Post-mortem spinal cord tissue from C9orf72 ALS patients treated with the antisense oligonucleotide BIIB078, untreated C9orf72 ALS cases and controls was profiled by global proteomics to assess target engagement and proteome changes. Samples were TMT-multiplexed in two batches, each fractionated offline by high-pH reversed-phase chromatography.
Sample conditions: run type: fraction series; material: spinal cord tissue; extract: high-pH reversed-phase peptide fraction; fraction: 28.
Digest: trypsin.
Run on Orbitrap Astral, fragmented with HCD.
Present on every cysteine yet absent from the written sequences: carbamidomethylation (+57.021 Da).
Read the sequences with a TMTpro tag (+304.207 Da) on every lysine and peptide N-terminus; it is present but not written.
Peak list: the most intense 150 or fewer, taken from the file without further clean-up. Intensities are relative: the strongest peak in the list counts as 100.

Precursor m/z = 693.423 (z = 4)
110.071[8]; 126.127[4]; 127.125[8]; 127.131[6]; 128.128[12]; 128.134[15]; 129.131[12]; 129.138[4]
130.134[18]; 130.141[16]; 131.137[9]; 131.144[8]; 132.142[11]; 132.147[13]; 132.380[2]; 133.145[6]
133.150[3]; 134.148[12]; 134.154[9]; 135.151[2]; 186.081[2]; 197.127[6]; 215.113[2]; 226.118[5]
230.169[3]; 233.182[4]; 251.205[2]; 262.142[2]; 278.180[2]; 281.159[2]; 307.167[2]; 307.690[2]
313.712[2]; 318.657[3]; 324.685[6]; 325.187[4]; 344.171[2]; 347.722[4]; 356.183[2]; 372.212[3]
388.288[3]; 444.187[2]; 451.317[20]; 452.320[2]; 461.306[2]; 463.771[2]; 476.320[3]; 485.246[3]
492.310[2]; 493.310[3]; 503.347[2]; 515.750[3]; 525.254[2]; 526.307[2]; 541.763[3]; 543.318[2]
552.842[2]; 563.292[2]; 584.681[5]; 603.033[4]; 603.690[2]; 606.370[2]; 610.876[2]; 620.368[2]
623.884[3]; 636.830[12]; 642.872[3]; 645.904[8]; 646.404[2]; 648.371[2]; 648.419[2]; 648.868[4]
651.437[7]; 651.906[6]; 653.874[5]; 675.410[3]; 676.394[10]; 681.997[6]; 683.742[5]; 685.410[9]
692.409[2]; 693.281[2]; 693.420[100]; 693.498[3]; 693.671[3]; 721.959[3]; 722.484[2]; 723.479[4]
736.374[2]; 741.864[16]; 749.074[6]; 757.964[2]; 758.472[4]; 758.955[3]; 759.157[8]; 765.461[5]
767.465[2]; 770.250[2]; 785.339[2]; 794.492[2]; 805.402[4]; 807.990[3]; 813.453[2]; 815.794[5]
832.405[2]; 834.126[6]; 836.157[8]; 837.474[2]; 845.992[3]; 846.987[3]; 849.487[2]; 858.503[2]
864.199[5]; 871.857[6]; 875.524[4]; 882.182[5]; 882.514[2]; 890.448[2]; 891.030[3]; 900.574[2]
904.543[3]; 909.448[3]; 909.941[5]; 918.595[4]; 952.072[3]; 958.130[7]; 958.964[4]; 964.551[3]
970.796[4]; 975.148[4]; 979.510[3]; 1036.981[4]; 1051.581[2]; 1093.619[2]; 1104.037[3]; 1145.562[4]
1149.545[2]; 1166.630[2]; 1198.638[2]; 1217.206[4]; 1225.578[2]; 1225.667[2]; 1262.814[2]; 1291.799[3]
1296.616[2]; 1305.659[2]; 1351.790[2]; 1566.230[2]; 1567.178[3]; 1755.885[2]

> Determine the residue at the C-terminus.
That is lysine (K).

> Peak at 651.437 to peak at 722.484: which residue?
Here the gap is 71.047, a match for alanine (A) with its residue mass of 71.037.

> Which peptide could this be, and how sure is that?
1. SQQPLKPQVHTPVATVK: 99%

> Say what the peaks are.
y1 451.317; y3 651.437; y4 722.484; y6 918.595; b3 648.371; b5 858.503; b6++ 645.904; b8++ 758.472; b9++ 807.990; b10+++ 584.681; b13+++ 683.742; y6-H2O 900.574; a2 492.310; a3 620.368; H immonium 110.071; tag reporter 126.127; tag reporter 127.125; tag reporter 127.131; tag reporter 128.128; tag reporter 128.134; tag reporter 129.131; tag reporter 129.138; tag reporter 130.134; tag reporter 130.141; tag reporter 131.137; tag reporter 131.144; tag reporter 132.142; tag reporter 132.147; tag reporter 133.145; tag reporter 133.150; tag reporter 134.148; tag reporter 134.154; tag reporter 135.151; y1 13C 452.320; b6++ 13C 646.404

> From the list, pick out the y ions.
y1, y3, y4 and y6.

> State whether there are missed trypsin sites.
There are none.